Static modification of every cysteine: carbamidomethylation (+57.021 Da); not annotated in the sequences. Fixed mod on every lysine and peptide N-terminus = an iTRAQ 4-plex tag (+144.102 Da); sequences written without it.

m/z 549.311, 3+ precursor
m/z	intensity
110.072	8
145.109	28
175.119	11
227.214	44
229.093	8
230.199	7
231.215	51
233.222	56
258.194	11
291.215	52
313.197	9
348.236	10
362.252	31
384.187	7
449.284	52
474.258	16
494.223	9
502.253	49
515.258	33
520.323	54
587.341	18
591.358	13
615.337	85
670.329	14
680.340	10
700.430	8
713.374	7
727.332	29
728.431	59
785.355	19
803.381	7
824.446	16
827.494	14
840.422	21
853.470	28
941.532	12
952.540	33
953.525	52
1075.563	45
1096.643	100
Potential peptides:
- HGYLLVNNAASAK, 99%
Modifications: only the fixed ones | Formula: C68[13C]6H120N20[15N]2O20 | Calculated monoisotopic mass: 1644.9191 Da | Cleavages seen: 9 of 12 | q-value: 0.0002 | Precursor neutral mass: 1644.911 Da
Peaks accounted for: {"110.072": "imm. H", "145.109": "tag ion", "291.215": "y1", "362.252": "y2", "449.284": "y3", "474.258": "a3", "502.253": "b3", "520.323": "y4", "587.341": "a4", "591.358": "y5", "615.337": "b4", "827.494": "b6", "941.532": "b7"}

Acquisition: organism=Neisseria gonorrhoeae. Recorded for this sample: material: cells; medium: GC agar; time: 20 h growth; extract: whole-cell lysate, tryptic peptides; itraq channels: reference strain ATCC 49226 (114) and three cephalosporin-resistant clinical isolates (115, 116, 117). The protease here was trypsin. Acquired on Q Exactive.